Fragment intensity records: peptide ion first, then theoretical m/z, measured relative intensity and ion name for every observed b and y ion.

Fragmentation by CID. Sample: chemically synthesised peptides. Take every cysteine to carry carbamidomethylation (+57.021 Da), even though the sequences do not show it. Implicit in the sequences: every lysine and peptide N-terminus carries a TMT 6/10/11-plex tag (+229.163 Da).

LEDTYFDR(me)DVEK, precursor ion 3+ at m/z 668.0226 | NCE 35
302.697:10 y3++
343.254:60 b1
376.276:200 y1
445.269:619 y5++
472.297:90 b2
502.782:30 y6++
505.318:170 y2
576.317:60 y7++
587.324:589 b3
604.387:310 y3
642.327:70 b8++
657.848:40 y8++
688.371:70 b4
699.841:320 b9++
708.372:999 y9++
719.414:200 y4
749.375:40 b10++
765.885:130 y10++
813.896:230 b11++
830.407:160 y11++
851.435:150 b5
889.530:30 y5
998.503:70 b6
1113.530:280 b7

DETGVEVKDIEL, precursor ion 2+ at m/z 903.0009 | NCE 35
345.197:70 b1
473.295:20 y6++
474.240:80 b2
575.287:40 b3
632.309:60 b4
658.877:90 b8++
716.390:999 b9++
731.377:70 b5
772.932:210 b10++
837.454:420 b11++
846.513:290 y5
860.420:130 b6
945.582:90 y6
959.488:60 b7
1074.624:70 y7
1173.693:20 y8
1230.714:60 y9
1331.762:70 y10
1460.805:40 y11

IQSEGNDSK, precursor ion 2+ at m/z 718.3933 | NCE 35
343.254:151 b1
375.203:15 y5++
376.276:91 y1
463.308:923 y2
471.313:151 b2
483.241:15 y7++
547.270:61 y8++
558.345:106 b3
578.335:45 y3
687.387:454 b4
692.378:76 y4
744.409:45 b5
749.399:136 y5
858.452:61 b6
878.442:151 y6
965.474:288 y7
973.479:999 b7
1060.511:45 b8
1093.532:182 y8

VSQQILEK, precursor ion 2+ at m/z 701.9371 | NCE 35
329.239:380 b1
376.276:829 y1
416.271:180 b2
430.276:20 y5++
494.305:20 y6++
505.318:450 y2
537.821:20 y7++
544.329:310 b3
618.402:739 y3
672.388:709 b4
731.486:400 y4
785.472:559 b5
859.545:280 y5
898.556:440 b6
987.604:130 y6
1027.599:619 b7
1074.636:999 y7

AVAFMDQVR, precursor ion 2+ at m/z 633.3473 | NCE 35
274.187:20 y2
301.207:210 b1
324.660:10 y5++
400.276:220 b2
402.246:829 y3
471.313:210 b3
483.247:20 y8++
517.273:30 y4
618.381:270 b4
648.313:50 y5
749.422:200 b5
795.382:140 y6
864.449:999 b6
866.419:300 y7
965.487:250 y8
992.507:200 b7
1091.576:120 b8

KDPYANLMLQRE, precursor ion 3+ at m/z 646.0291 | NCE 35
294.218:40 b1++
351.731:999 b2++
432.220:10 y3
481.789:30 b4++
517.308:20 b5++
545.304:80 y4
574.329:80 b6++
617.816:20 y10++
630.871:110 b7++
676.345:40 y5
696.391:80 b8++
702.455:30 b2
752.934:30 b9++
789.429:20 y6
816.963:20 b10++
903.472:30 y7
974.509:20 y8
1234.625:420 y10

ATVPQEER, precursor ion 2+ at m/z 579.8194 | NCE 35
175.119:160 y1
301.207:140 b1
304.162:869 y2
402.255:250 b2
429.719:30 y7++
433.204:20 y3
501.323:939 b3
561.263:260 y4
598.376:60 b4
658.315:400 y5
726.435:200 b5
757.384:100 y6
855.477:999 b6
858.432:280 y7
984.520:340 b7